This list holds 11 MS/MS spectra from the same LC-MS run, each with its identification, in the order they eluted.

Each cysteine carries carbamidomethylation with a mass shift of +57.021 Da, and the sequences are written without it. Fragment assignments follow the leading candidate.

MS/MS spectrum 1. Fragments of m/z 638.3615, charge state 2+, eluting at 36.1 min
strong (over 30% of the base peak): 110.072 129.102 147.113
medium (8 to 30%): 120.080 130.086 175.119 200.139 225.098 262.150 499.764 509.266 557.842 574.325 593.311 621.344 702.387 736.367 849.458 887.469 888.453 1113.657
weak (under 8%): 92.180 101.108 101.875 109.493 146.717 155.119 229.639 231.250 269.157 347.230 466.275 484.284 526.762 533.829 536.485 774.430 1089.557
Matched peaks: y1 +K = 147.11, y3 +SI = 347.23, y4 +H = 484.28, y5 +H = 621.34, y6 +D = 736.37, y7 +L = 849.46, y10(2+) +ANL = 574.33, b2 +KA = 200.14, y1-18 = 129.10, y1-17 = 130.09, y4-18 = 466.28, b7-18 = 774.43, b9-18(2+) = 499.76, a1 = 101.11, Imm-H = 110.07
Best hit: KANLLDHHSIK
Probability: 99%
Observed mass: 1274.708 Da

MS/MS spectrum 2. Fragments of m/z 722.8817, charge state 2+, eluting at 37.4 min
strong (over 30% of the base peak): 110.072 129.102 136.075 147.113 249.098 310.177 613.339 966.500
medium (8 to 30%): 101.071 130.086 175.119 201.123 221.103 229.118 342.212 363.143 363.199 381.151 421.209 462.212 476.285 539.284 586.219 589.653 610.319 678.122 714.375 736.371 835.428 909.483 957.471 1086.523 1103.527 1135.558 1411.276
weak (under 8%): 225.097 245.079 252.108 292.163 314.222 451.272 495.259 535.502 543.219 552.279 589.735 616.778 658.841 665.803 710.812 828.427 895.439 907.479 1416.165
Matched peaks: y1 +K = 147.11, y2 +Y = 310.18, y4 +TQ = 539.28, y5 +A = 610.32, y8 +ADV = 895.44, y9 +A = 966.50, y10 +H = 1103.53, y10(2+) = 552.28, y13(2+) +GGV = 658.84, b4 = 342.21, b8 = 736.37, b9 +V = 835.43, y1-18 = 129.10, y1-17 = 130.09, y2-18 = 292.16, y3-17 = 421.21, y10-17 = 1086.52, b11-18(2+) = 495.26, parent-17(2+) = 714.38, Imm-Q = 101.07, Imm-H = 110.07, Imm-Y = 136.08
Best hit: KGGVHAADVATQYK
Probability: 99%
Observed mass: 1443.749 Da
Probably co-isolated: LDEEENTHISTR (2+), giving y1 = 175.12, b2 = 229.12, y3 = 363.20, y4 = 476.29, y5 = 613.34, y7 = 828.43, y8 = 957.47

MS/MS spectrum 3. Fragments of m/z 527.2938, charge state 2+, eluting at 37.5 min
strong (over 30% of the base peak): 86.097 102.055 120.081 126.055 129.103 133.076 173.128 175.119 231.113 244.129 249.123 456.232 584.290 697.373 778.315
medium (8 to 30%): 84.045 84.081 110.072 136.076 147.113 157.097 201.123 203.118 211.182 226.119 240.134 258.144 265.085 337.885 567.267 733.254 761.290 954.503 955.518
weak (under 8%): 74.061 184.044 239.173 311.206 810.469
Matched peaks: y1 +R = 175.12, y4 +GSH = 456.23, y5 +Q = 584.29, y6 +L = 697.37, y9 +GSL = 954.50, b2 +VG = 157.10, b3 +S = 244.13, y5-17 = 567.27, b3-18 = 226.12, a2 = 129.10, SL-28 internal = 173.13, SL internal = 201.12, GSL-18 internal = 240.13, GSL internal = 258.14, Imm-Q-17 = 84.05, Imm-L/I = 86.10, Imm-H = 110.07
Best hit: VGSLLQGSHR
Probability: 99%
Observed mass: 1052.573 Da

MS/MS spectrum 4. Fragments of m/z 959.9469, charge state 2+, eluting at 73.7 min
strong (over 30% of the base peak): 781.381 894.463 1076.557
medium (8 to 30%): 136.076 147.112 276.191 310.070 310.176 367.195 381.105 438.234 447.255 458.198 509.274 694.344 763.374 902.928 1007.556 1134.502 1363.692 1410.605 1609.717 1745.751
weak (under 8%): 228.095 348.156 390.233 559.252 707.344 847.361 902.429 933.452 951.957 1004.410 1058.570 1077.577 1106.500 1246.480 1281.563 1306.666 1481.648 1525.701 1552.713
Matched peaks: y1 +K = 147.11, y2 +Y = 310.18, y3 +G = 367.20, y4 +A = 438.23, y5 +A = 509.27, y16(2+) = 902.43, b4 = 458.20, b7 +PYE = 847.36, b10 +SSI = 1134.50, b11 +F = 1281.56, b12 +E = 1410.61, b13 +A = 1481.65, b14 +A = 1552.71, b15 +G = 1609.72, b9-17 = 1004.41, b10-17(2+) = 559.25, FEA internal = 348.16, Imm-Y = 136.08, y16(2+) isotope = 902.93
Best hit: DRGEPYESSIFEAAGYK
Probability: 99%
Observed mass: 1917.879 Da

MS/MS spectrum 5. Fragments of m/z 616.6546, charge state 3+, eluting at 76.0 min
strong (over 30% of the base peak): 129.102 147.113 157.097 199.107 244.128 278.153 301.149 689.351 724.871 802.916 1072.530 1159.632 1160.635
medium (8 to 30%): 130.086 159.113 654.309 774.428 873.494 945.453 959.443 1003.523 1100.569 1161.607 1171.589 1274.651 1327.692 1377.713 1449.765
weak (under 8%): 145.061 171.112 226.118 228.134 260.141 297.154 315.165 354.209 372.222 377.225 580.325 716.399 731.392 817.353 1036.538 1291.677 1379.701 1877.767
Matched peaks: y1 +K = 147.11, y2 +M = 278.15, y3 +V = 377.23, y6 +PEL = 716.40, y10 = 1159.63, y10(2+) = 580.33, y12 +SM = 1377.71, y12(2+) = 689.35, y13(2+) +A = 724.87, y15(2+) +GV = 802.92, b2 +SG = 145.06, b3 +V = 244.13, b4 +G = 301.15, y1-18 = 129.10, y1-17 = 130.09, y2-18 = 260.14, b3-18 = 226.12, GV internal = 157.10, VA internal = 171.11, GVA internal = 228.13, GVAS internal = 315.17, y10 isotope = 1160.64
Best hit: SGVGVASMGVMRPELVMK
Probability: 99%
Observed mass: 1846.942 Da

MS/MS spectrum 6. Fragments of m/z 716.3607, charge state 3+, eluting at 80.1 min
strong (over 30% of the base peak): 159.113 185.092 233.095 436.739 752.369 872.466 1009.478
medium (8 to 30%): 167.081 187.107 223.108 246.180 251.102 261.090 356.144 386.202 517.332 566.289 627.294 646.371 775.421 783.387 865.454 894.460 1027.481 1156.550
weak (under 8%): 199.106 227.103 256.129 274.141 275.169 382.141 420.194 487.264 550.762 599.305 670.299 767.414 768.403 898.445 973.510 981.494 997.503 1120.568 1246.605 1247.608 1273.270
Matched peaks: y2 +VK = 246.18, y5 +SAL = 517.33, y6 +E = 646.37, y7 +E = 775.42, y8 +P = 872.47, y8(2+) = 436.74, y9 +T = 973.51, y9(2+) = 487.26, y10 +F = 1120.57, y16(2+) = 894.46, b2 +EM = 261.09, b8 = 898.45, b9 +E = 1027.48, b6-18 = 670.30, b7-18 = 783.39, b9-18 = 1009.48, b10-18 = 1156.55, a2 = 233.10, TP internal = 199.11, PE internal = 227.10, PEE internal = 356.14, PEESAL internal = 627.29
Best hit: EMVGDRLPEFTPEESALVK
Probability: 99%
Observed mass: 2146.060 Da

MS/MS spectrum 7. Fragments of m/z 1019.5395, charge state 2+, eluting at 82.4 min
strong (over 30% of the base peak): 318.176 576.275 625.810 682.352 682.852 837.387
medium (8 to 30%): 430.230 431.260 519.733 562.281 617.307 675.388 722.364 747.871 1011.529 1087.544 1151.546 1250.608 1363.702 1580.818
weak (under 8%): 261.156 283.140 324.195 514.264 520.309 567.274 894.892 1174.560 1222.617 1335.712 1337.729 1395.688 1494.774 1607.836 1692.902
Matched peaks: y2 +NK = 261.16, y3 +G = 318.18, y4 +I = 431.26, y6 +ML = 675.39, b4 = 514.26, b6 +HA = 722.36, b7 +D = 837.39, b9(2+) +SN = 519.73, b10 +I = 1151.55, b10(2+) = 576.28, b11 +V = 1250.61, b11(2+) = 625.81, b12 +I = 1363.70, b12(2+) = 682.35, b13(2+) +M = 747.87, b14 +L = 1607.84, b10-18(2+) = 567.27, b11-17(2+) = 617.31, a11 = 1222.62, b12(2+) isotope = 682.85
Best hit: ELRDHADSNIVIMLIGNK
Probability: 98%
Observed mass: 2037.064 Da

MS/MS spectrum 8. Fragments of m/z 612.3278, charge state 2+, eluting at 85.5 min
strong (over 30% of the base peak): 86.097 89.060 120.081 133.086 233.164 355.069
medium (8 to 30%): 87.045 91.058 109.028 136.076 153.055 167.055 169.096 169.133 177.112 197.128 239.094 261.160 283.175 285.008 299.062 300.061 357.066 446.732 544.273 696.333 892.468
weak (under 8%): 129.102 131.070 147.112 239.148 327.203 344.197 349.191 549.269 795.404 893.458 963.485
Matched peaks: y1 +K = 147.11, y3 +MA = 349.19, y5 +AE = 549.27, y6 +F = 696.33, y7 +V = 795.40, y8 +P = 892.47, y8(2+) = 446.73, y9 +A = 963.49, b2 +FI = 261.16, y1-18 = 129.10, a2 = 233.16, PVF internal = 344.20, PVFAE internal = 544.27, Imm-L/I = 86.10, Imm-F = 120.08
Best hit: FIAPVFAEMAK
Probability: 99%
Observed mass: 1222.641 Da

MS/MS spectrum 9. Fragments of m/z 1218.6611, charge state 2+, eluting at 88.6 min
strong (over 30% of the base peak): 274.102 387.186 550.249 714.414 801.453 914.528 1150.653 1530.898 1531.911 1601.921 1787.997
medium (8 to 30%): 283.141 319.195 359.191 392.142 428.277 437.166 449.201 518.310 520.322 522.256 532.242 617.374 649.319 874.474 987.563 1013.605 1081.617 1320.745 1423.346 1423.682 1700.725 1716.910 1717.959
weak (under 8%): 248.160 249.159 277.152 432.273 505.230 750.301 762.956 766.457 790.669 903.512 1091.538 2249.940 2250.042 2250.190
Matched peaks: y2 +TK = 248.16, y3 +A = 319.20, y8 = 714.41, y9 +S = 801.45, y10 +I = 914.53, y11 +V = 1013.61, y12 +H = 1150.65, y14 +GL = 1320.75, y16 +PL = 1530.90, y17 +A = 1601.92, y19 +AD = 1788.00, b3 +TGD = 274.10, b4 +L = 387.19, b5 +Y = 550.25, b6 +V = 649.32, b5-18 = 532.24, a4 = 359.19, a5 = 522.26, LY-28 internal = 249.16, LY internal = 277.15, PAGG internal = 283.14, GDLY internal = 449.20, PLGLH internal = 518.31, PLGLHV internal = 617.37, y16 isotope = 1531.91
Best hit: TGDLYVADAPLGLHVISPAGGLATK
Probability: 99%
Observed mass: 2435.308 Da

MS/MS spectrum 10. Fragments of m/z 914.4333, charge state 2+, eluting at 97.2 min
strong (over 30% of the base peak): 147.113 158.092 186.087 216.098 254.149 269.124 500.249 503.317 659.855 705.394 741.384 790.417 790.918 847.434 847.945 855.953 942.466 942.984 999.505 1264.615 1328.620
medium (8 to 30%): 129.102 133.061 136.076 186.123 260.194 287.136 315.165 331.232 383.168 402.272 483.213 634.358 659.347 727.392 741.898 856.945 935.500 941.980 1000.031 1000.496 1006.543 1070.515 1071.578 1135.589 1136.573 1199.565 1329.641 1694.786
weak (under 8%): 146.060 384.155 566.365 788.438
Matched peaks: y1 +K = 147.11, y2 +I = 260.19, y3 +A = 331.23, y4 +A = 402.27, y5 +T = 503.32, y6 +M = 634.36, y7 +A = 705.39, y9 +FM(ox) = 999.51, y11 +EA = 1199.57, y12 +E = 1328.62, b2 +NA = 186.09, b3 +T = 287.14, b5 +NV = 500.25, y1-18 = 129.10, y9-64 = 935.50, y10-64 = 1006.54, y12-64 = 1264.62, b3-18 = 269.12, b4-18 = 383.17, b4-17 = 384.16, b5-17 = 483.21, a2 = 158.09, TNV internal = 315.17
Best hit: NATNVEEAFM(ox)AMTAAIK
Probability: 99%
Observed mass: 1826.852 Da

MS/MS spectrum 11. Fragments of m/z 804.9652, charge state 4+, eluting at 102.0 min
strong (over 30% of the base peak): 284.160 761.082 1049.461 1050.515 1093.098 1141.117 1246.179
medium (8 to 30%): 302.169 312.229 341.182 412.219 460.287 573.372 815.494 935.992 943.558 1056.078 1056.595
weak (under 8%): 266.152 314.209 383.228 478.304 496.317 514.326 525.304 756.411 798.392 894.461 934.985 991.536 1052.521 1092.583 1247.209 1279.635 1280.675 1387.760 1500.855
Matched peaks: y5 = 460.29, y6 +I = 573.37, y8 +EI = 815.49, y9 +Q = 943.56, y13 = 1387.76, y14 +L = 1500.86, y20(2+) = 1092.58, y21(2+) +P = 1141.12, y21(3+) = 761.08, y23(2+) +PL = 1246.18, b3 +VLV = 312.23, b5 +TT = 514.33, b5-18 = 496.32, PPA internal = 266.15, VTT-18 internal = 284.16, VTT internal = 302.17, LVT internal = 314.21
Best hit: VLVTTVIPLPPAEEKELTETLQEIIGAGKK
Probability: 90%
Observed mass: 3215.832 Da

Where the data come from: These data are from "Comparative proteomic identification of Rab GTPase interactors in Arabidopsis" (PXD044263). The analysed material came from Arabidopsis thaliana. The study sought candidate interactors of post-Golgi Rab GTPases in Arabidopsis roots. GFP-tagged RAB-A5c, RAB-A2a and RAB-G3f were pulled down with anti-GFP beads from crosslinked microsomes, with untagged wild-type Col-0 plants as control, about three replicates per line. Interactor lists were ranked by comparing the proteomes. The sample: strain: Col-0; material: roots; treatment: naphthyl acetic acid; dose: 5 µM; time: 3 days after treatment (17 days growth); medium: 0.3x Murashige and Skoog, 1% sucrose, liquid; extract: anti-GFP co-immunoprecipitation of crosslinked microsomes. Digestion: trypsin. Source instrument: Q Exactive.